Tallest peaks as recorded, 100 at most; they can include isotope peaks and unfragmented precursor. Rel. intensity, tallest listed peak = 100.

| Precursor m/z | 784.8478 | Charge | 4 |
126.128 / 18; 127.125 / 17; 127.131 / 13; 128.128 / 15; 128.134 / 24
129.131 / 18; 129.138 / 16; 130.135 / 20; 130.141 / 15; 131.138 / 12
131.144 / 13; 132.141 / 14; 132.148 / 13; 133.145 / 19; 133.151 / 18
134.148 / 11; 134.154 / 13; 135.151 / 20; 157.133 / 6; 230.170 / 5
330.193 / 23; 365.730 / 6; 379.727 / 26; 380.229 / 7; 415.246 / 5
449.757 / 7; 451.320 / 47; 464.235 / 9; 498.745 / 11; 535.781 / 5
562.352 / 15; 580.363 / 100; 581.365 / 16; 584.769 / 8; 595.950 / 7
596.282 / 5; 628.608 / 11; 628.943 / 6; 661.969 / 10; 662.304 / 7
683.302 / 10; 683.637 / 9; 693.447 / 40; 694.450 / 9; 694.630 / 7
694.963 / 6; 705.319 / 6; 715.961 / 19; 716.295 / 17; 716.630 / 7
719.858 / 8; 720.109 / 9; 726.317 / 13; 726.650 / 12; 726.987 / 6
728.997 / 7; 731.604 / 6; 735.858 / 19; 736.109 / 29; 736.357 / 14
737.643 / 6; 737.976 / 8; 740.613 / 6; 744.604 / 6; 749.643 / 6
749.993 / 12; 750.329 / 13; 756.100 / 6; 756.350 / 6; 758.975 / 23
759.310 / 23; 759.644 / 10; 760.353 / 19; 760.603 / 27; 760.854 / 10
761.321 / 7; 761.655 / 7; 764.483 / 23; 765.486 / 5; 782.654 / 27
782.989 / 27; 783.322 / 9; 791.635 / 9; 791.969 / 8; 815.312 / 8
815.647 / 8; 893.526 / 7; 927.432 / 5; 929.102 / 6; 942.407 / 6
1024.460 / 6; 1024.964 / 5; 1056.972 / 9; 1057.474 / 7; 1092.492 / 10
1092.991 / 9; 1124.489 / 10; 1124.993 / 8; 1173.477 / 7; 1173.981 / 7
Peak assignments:
y(1) +K[TMTpro]: 451.320
y(2) +E: 580.363
y(3) +I: 693.447
y(4) +A: 764.483
y(5) +E: 893.526
b(5)++: 464.235
b(17)+++: 791.635
b(18)+++ +A: 815.312
y(2)-H2O: 562.352
b(3)-H3PO4++: 330.193
b(4)-H3PO4++: 379.727
b(5)-H3PO4++: 415.246
b(6)-H3PO4++: 498.745
b(8)-H3PO4++: 584.769
b(14)-H3PO4++: 942.407
b(18)-H3PO4++: 1173.477
precursor-H3PO4++++: 760.353
reporter: 126.128
reporter: 127.125
reporter: 127.131
reporter: 128.128
reporter: 128.134
reporter: 129.131
reporter: 129.138
reporter: 130.135
reporter: 130.141
reporter: 131.138
reporter: 131.144
reporter: 132.141
reporter: 132.148
reporter: 133.145
reporter: 133.151
reporter: 134.148
reporter: 134.154
reporter: 135.151
b(4)-H3PO4++ M+1: 380.229
y(2) M+1: 581.365
y(3) M+1: 694.450
precursor-H3PO4++++ M+1: 760.603
precursor-H3PO4++++ M+2: 760.854
y(4) M+1: 765.486
b(17)+++ M+1: 791.969
b(18)+++ M+1: 815.647
b(18)-H3PO4++ M+1: 1173.981
Top candidate: [TMTpro]-RES[Phospho]VAS[Phospho]GDDRAEEDM[Oxidation]DEAIEK[TMTpro]
Assignment confidence: confident
Mods: a TMTpro tag on the N-terminus, phosphorylation on S3, phosphorylation on S6, oxidation on M15 and a TMTpro tag on K21; Elemental formula: C108[13C]14H202N30[15N]4O55P2S; Monoisotopic mass: 3135.3602 Da; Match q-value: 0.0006; Taxon: Homo sapiens

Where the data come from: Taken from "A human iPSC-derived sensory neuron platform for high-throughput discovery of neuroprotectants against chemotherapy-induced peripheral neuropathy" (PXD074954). Sample organism: Homo sapiens. Sample conditions: run type: fraction series; extract: Fe-NTA phosphopeptide enrichment; fraction: 17. Proteolysis was carried out with trypsin. MS instrument: Orbitrap Ascend | fragmentation: HCD.